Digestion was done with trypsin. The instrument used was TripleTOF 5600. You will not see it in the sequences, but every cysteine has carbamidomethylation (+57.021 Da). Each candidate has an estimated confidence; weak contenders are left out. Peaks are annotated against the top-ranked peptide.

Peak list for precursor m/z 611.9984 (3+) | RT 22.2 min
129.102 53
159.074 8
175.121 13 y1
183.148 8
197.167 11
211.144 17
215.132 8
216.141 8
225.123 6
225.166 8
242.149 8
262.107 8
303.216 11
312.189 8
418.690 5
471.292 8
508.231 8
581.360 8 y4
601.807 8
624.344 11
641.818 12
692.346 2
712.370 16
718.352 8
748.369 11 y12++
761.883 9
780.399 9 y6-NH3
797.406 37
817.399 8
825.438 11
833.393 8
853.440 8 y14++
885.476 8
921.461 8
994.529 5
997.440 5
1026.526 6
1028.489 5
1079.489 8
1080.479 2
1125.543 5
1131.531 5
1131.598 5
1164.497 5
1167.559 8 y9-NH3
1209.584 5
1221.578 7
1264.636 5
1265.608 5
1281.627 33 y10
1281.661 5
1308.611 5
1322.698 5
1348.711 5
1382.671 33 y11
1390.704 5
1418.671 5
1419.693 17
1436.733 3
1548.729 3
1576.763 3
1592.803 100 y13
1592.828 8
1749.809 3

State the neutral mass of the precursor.
(m/z − 1.00728) × 3 = 1832.973 Da.

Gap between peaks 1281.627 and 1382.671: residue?
Peak-to-peak difference 101.044; matches threonine (T), residue mass 101.048.

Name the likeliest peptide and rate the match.
KIPLTPEEESERLHR (high)